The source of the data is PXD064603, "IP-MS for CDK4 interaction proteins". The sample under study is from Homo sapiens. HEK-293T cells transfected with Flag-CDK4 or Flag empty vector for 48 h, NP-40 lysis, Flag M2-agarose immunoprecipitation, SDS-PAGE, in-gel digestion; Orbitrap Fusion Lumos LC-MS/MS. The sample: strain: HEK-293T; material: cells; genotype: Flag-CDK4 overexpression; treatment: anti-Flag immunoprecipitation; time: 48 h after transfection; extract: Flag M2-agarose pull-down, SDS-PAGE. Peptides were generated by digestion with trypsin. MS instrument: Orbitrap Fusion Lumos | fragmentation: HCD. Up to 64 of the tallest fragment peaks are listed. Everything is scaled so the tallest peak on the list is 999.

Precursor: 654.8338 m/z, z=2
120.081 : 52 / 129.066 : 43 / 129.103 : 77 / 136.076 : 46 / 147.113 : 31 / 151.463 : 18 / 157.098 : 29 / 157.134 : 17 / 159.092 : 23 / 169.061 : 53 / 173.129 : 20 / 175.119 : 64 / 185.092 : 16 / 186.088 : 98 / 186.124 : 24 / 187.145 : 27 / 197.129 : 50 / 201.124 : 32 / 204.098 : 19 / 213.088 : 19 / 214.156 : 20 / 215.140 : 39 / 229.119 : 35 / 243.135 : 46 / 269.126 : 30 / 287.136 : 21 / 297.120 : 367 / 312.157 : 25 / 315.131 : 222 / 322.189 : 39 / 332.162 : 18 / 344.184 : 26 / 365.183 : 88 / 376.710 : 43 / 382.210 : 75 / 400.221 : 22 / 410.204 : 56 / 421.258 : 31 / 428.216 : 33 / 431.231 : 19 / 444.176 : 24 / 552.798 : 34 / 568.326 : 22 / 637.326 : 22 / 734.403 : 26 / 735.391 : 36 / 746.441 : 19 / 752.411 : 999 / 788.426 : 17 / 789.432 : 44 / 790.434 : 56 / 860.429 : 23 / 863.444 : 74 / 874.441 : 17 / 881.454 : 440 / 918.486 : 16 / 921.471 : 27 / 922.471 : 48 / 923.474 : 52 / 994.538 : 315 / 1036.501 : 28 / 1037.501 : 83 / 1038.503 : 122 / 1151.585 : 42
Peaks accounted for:
ion	m/z
y1 +R	175.119
y2 +F	322.189
y3 +V	421.258
y4 +F	568.326
y6 +PS	752.411
y6++	376.710
y7 +E	881.454
y8 +I	994.538
b3 +EGQ	315.131
b4 +I	428.216
y6-H2O	734.403
y6-NH3	735.391
y7-H2O	863.444
y9-H2O++	552.798
b2-H2O	169.061
b3-H2O	297.120
b4-H2O	410.204
a3	287.136
a4	400.221
internal-PS-CO	157.098
internal-PS	185.092
internal-GQ	186.088
internal-IE-CO	215.140
internal-IE	243.135
internal-PSF	332.162
internal-PSFV	431.231
immonium F	120.081
ID: EGQIEPSFVFR
Reliability: 99%
Molecular formula: C60H89N15O18; Calculated monoisotopic mass: 1307.6510 Da; Error: +1.6 ppm; Bond coverage: 7 of 10; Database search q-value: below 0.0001; Protein: Phosphatidylinositol 4-phosphate 3-kinase C2 domain-containing subunit alpha (PIK3C2A, O00443); Order taken from the database: E1-Q3, P6-S7